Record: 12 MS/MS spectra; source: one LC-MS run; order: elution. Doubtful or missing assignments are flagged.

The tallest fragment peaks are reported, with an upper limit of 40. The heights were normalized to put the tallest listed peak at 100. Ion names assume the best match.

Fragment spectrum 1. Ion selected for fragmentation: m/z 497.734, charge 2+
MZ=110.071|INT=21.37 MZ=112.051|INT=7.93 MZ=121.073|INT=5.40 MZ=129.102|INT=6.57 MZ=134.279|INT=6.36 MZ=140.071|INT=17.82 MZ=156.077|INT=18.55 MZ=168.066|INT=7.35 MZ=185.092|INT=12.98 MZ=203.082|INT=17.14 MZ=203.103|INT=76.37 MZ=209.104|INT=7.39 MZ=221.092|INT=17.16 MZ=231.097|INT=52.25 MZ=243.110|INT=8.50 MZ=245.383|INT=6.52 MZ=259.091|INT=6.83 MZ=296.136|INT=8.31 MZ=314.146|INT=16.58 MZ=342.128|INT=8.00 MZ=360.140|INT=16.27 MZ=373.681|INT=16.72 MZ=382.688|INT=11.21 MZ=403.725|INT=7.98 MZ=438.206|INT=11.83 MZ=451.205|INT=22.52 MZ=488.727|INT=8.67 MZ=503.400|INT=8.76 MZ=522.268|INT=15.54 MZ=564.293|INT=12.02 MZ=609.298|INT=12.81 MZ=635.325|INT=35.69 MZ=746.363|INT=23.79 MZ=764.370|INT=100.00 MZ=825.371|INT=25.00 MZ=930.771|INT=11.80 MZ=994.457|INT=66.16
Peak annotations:
  110.071 H immonium
  156.077 y1
  203.103 a2
  209.104 internal HA
  231.097 b2
  243.110 y2
  259.091 internal EE
  296.136 y3-H2O
  314.146 y3
  342.128 b3-H2O
  360.140 b3
  373.681 y7-H2O++
  382.688 y7++
  438.206 y8-H2O++
  451.205 y4
  488.727 p-H2O++
  564.293 y5
  635.325 y6
  746.363 y7-H2O
  764.370 y7
  994.457 p
Possible peptides: {"TEEALHASH": 0.99}
Backbone bonds with an ion: 7 of 8 | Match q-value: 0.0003

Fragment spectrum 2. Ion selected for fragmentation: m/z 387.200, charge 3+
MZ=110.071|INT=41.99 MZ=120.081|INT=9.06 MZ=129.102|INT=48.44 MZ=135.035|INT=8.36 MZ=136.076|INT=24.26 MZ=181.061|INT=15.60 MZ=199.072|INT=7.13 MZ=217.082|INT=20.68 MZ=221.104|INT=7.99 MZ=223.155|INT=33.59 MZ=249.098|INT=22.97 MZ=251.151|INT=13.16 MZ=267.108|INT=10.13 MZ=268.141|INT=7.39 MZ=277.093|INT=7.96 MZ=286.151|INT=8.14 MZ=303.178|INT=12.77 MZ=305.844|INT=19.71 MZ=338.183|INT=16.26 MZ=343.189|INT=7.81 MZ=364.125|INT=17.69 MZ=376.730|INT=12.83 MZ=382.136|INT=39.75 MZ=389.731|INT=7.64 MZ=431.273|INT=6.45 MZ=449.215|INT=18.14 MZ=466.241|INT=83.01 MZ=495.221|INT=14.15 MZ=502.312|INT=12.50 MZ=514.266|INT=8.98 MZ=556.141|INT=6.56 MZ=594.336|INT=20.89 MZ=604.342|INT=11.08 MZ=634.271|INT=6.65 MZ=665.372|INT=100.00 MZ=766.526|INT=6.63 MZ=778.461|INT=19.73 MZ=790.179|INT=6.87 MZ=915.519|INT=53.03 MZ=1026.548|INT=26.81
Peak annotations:
  110.071 H immonium
  136.076 Y immonium
  217.082 a2
  223.155 internal HI-CO
  249.098 internal EH-H2O
  251.151 internal HI
  267.108 internal EH
  305.844 y7+++
  338.183 y2
  364.125 b3-H2O
  382.136 b3
  389.731 y6++
  449.215 y3-NH3
  466.241 y3
  495.221 b4
  514.266 y8-NH3++
  594.336 y4
  665.372 y5
  778.461 y6
  915.519 y7
  1026.548 y8-H2O
Possible peptides: {"DEHIAKQRY": 0.99}
Backbone bonds with an ion: 6 of 8 | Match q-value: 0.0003

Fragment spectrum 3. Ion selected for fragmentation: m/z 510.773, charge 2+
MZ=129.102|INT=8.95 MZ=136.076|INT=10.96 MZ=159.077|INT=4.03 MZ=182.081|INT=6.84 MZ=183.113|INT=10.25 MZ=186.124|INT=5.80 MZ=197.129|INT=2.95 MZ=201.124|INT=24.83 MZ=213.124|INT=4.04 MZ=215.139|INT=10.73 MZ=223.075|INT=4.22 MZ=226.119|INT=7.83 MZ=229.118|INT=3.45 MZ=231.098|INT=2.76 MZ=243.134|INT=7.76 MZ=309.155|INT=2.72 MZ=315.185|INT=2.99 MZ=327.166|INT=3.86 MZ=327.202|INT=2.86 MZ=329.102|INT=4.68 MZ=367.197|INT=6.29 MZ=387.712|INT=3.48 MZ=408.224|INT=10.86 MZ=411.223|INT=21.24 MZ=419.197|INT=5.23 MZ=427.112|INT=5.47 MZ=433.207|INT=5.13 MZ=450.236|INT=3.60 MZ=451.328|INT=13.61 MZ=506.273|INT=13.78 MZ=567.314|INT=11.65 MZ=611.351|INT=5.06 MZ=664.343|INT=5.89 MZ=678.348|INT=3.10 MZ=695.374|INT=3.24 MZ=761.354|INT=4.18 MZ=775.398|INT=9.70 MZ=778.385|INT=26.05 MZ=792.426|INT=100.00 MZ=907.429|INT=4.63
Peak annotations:
  136.076 Y immonium
  182.081 y1
  186.124 internal GK
  197.129 internal VP
  201.124 a2
  226.119 internal PQ
  229.118 b2
  309.155 internal PQT-H2O
  327.166 internal PQT
  367.197 y3
  387.712 y7-H2O++
  567.314 y5
  611.351 internal PQTVGK
  678.348 y6-NH3
  695.374 y6
  775.398 y7-NH3
  792.426 y7
Possible peptides: {"EVPQTVGKY": 0.99}
Backbone bonds with an ion: 5 of 8 | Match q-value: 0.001

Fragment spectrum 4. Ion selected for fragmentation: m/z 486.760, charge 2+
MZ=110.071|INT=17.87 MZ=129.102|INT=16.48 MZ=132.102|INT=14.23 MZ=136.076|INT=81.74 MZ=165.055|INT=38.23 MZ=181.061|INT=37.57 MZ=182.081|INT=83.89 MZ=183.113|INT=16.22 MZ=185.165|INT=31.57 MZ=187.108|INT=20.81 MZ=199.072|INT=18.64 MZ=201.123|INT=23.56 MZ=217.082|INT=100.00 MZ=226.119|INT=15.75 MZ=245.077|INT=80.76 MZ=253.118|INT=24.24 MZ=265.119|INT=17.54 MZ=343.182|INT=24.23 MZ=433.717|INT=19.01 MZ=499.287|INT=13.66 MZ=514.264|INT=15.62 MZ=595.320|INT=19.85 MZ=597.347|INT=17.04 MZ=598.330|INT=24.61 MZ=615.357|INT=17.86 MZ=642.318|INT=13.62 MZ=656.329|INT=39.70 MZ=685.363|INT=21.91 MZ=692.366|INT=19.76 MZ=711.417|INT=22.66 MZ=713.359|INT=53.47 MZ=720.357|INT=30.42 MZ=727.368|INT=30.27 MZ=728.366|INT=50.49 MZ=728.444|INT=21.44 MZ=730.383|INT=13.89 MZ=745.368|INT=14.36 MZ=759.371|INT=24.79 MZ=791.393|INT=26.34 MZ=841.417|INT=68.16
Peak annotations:
  132.102 y1
  217.082 a2
  245.077 b2
  514.264 b4
  598.330 y5-NH3
  615.357 y5
  642.318 b5
  685.363 a6
  711.417 y6-NH3
  713.359 b6
  728.444 y6
  841.417 b7
Possible peptides: {"DEIRQAQL": 0.99}
Backbone bonds with an ion: 6 of 7 | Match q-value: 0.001

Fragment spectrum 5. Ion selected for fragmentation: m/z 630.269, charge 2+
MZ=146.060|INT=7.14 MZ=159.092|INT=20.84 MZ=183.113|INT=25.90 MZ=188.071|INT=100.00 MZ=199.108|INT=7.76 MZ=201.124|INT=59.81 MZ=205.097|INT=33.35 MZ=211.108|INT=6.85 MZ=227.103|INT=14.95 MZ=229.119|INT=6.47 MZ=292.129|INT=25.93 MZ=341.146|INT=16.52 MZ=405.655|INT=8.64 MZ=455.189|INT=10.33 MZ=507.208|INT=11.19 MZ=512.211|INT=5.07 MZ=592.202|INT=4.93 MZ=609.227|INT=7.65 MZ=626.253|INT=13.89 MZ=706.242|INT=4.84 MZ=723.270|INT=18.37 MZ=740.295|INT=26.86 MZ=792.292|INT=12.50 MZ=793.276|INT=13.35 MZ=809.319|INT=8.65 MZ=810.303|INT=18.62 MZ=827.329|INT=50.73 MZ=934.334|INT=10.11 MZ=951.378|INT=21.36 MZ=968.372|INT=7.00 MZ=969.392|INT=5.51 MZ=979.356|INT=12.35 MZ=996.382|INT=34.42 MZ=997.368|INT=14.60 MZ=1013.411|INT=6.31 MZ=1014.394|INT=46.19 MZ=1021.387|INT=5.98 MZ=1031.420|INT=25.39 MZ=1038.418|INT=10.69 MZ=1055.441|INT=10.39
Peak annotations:
  159.092 W immonium
  201.124 a2
  205.097 y1
  211.108 b2-H2O
  229.119 b2
  292.129 y2
  341.146 internal PEN
  455.189 internal PENN
  512.211 internal PENNG
  626.253 internal PENNGN
  951.378 b9-NH3
  1013.411 y9-H2O
  1014.394 y9-NH3
  1031.420 y9
  1038.418 b10-NH3
  1055.441 b10
Possible peptides: {"EVPENNGNNSW": 0.90}
Backbone bonds with an ion: 3 of 10 | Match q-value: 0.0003

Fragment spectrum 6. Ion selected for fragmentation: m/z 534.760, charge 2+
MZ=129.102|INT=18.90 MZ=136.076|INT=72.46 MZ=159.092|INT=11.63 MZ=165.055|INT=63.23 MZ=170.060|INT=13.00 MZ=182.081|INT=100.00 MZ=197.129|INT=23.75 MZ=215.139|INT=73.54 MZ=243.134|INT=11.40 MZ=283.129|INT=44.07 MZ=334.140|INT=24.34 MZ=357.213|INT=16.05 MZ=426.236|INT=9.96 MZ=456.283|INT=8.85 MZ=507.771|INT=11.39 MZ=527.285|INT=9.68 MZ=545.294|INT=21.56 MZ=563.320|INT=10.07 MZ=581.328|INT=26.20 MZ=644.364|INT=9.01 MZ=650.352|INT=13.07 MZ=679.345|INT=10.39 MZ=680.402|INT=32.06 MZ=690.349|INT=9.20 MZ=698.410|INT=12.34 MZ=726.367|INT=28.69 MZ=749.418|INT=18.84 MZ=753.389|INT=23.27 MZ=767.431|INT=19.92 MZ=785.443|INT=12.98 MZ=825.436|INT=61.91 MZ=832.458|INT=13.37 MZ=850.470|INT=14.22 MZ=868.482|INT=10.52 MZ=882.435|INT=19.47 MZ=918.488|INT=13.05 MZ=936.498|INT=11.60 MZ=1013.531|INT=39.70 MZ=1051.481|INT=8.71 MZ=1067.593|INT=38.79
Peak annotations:
  136.076 Y immonium
  159.092 W immonium
  182.081 y1
  753.389 y6
  882.435 y7
Possible peptides: {"WESRVTQY": 0.85}
Backbone bonds with an ion: 3 of 7 | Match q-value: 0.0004
Probably co-isolated: EIVKEVSTY (2+), giving b2 243.134, y2 283.129, b6 698.410, y6 726.367, b7 785.443, y7 825.436

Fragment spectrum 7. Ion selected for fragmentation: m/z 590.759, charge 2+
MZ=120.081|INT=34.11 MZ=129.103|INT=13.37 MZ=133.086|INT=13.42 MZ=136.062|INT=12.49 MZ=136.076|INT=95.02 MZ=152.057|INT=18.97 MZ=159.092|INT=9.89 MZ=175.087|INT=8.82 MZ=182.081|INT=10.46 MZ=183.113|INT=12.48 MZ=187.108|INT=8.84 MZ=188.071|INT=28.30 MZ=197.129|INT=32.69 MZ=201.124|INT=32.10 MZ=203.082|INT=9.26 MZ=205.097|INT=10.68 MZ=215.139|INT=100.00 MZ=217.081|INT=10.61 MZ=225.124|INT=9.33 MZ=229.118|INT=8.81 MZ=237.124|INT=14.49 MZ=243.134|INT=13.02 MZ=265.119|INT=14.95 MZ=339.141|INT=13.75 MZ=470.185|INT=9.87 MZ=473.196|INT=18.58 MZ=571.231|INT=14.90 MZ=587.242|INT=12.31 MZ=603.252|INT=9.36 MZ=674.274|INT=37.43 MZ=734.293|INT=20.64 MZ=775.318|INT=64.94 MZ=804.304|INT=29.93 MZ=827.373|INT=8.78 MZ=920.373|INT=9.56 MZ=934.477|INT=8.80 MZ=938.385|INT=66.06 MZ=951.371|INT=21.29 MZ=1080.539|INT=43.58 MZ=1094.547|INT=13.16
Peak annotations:
  136.076 Y immonium
  159.092 W immonium
  205.097 y1
  215.139 a2
  225.124 b2-H2O
  237.124 internal YT-CO
  243.134 b2
  265.119 internal YT
  339.141 internal SNH
  470.185 internal SNHM
  473.196 y3
  587.242 y4
  674.274 y5
  775.318 y6
  827.373 b7-H2O
  920.373 y7-H2O
  938.385 y7
Possible peptides: {"EIYTSNHMW": 0.99}
Backbone bonds with an ion: 6 of 8 | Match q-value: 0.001

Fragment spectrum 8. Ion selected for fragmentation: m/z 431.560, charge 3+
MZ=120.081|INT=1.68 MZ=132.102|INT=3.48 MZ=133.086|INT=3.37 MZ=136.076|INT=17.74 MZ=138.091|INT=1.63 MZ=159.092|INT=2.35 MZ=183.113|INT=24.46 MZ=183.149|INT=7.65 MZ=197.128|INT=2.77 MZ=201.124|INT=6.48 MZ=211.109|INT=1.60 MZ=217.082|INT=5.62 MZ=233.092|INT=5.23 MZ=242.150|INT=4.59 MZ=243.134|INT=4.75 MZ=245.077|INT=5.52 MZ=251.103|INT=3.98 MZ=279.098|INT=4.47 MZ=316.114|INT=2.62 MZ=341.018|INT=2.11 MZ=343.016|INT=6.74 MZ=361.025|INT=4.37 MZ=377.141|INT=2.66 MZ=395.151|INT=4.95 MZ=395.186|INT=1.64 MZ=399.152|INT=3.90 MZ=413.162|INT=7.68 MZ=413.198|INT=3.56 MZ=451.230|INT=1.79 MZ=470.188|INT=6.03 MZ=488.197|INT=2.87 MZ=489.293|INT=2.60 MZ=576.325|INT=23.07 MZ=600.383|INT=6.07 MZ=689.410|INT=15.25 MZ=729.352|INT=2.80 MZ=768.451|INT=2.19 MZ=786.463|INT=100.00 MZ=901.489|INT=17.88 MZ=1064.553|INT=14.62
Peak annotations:
  136.076 Y immonium
  159.092 W immonium
  201.124 a2
  211.109 b2-H2O
  251.103 internal YD-CO
  279.098 internal YD
  489.293 y3
  576.325 y4
  689.410 y5
  768.451 y6-H2O
  786.463 y6
  901.489 y7
  1064.553 y8
Possible peptides: {"EVYDPLSKRW": 0.99}
Backbone bonds with an ion: 6 of 9 | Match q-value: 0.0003

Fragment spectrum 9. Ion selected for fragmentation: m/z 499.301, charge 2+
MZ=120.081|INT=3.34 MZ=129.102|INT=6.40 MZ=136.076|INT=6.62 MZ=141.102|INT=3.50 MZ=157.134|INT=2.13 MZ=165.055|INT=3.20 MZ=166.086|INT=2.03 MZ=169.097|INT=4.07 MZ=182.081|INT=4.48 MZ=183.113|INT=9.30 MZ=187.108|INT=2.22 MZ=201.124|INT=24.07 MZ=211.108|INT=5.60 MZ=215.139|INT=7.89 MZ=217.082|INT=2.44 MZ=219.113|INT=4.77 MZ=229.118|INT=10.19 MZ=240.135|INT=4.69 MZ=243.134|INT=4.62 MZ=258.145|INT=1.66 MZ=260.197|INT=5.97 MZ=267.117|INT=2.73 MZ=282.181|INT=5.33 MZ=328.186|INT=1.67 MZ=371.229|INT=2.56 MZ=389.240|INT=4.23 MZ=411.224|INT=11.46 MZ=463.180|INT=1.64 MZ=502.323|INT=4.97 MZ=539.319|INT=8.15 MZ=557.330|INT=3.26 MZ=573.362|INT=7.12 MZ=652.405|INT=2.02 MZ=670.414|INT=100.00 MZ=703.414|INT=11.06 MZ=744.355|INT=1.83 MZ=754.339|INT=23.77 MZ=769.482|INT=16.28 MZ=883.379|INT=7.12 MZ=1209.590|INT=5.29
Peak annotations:
  141.102 internal PA-CO
  169.097 internal PA
  201.124 a2
  211.108 b2-H2O
  215.139 internal IE-CO
  229.118 b2
  240.135 internal EK-H2O
  243.134 internal IE
  258.145 internal EK
  260.197 y2
  282.181 internal PAI
  328.186 b3
  371.229 y3-H2O
  389.240 y3
  411.224 internal PAIE
  502.323 y4
  539.319 internal PAIEK
  573.362 y5
  652.405 y6-H2O
  670.414 y6
  769.482 y7
Possible peptides: {"EVVPAIEKL": 0.99}
Backbone bonds with an ion: 6 of 8 | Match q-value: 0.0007

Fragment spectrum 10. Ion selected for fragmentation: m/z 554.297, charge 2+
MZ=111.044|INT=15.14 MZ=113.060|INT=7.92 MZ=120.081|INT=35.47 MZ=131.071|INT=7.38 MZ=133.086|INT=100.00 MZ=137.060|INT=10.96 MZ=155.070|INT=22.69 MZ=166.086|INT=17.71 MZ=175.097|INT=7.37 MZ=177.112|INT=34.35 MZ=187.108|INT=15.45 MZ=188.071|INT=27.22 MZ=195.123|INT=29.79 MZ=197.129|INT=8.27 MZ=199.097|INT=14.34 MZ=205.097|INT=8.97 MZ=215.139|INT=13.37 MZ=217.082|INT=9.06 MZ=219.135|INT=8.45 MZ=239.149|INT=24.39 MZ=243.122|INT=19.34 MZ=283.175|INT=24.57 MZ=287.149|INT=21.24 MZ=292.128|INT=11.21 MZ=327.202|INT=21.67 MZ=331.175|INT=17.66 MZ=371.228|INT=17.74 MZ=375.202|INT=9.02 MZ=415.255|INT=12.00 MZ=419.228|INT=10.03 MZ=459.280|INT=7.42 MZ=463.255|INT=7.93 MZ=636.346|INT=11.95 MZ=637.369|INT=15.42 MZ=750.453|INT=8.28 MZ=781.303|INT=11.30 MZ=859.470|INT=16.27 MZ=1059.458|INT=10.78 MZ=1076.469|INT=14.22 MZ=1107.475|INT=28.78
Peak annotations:
  120.081 F immonium
  637.369 y5
  859.470 b7
Possible peptides: {"NEQVLKFVM": 0.65, "FGLGGVGLSAVM": 0.10}
The evidence is split between these peptides.

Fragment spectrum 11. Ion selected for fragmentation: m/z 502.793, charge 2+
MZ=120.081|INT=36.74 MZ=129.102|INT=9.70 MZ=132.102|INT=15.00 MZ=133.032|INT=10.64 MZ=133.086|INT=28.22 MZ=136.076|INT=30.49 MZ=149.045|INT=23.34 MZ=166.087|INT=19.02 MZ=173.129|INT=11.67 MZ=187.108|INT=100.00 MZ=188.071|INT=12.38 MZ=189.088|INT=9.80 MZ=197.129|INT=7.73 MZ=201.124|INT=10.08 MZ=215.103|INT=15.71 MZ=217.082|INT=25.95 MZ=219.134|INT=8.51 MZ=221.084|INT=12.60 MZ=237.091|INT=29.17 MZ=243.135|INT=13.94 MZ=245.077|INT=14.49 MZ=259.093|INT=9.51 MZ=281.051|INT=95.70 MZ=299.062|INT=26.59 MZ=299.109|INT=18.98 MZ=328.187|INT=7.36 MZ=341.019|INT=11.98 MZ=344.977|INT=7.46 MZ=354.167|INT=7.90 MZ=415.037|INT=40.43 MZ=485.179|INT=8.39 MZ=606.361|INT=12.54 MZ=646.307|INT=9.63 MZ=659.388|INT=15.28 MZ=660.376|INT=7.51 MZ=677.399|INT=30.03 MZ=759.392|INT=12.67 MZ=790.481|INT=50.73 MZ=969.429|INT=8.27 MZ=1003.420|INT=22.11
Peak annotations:
  120.081 F immonium
  132.102 y1
  187.108 a2
  215.103 b2
  243.135 y2-NH3
  328.187 b3
  606.361 y5
  660.376 y6-NH3
  677.399 y6
  790.481 y7
Possible peptides: {"DVIAKFAQL": 0.99}
Backbone bonds with an ion: 4 of 8 | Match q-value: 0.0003

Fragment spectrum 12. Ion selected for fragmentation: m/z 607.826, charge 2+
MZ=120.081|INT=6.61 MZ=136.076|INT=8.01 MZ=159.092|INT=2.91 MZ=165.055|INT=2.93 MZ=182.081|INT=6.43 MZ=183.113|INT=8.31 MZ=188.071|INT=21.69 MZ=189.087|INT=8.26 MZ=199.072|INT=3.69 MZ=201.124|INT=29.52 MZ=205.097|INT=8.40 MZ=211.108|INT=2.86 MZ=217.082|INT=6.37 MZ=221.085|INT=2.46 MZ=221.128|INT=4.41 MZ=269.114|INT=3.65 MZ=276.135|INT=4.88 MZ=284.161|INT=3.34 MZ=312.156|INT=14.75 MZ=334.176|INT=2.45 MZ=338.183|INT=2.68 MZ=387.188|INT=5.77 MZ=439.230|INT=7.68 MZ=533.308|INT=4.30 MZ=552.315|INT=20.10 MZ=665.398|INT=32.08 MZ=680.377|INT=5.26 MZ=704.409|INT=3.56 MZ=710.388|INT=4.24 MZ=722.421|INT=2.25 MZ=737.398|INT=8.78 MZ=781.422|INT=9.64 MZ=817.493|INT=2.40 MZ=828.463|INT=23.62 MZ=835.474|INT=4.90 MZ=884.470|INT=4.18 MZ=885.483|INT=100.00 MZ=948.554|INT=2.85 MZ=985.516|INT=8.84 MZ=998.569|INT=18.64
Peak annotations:
  136.076 Y immonium
  182.081 y1
  189.087 a2
  199.072 b2-H2O
  217.082 b2
  312.156 b3-H2O
  334.176 internal IGY
  338.183 y2
  387.188 b4
  439.230 y3
  552.315 y4
  665.398 y5
  828.463 y6
  885.483 y7
  998.569 y8
Possible peptides: {"DTIGYLLTRY": 0.99}
Backbone bonds with an ion: 8 of 9 | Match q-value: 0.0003
Probably co-isolated: EVTFGKLYAW (2+), giving y1 205.097, y2 276.135, y5 680.377, y6 737.398, y7 884.470, y8 985.516

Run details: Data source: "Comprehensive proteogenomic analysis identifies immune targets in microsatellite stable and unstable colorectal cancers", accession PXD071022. Biological source: Homo sapiens. Recorded for this sample: material: primary tumor tissue (large intestine); clinical group: colorectal adenocarcinoma; extract: HLA class I peptides (W6/32 immunoprecipitation). Digestion: none; peptides measured without protease treatment. Instrument | Orbitrap Ascend.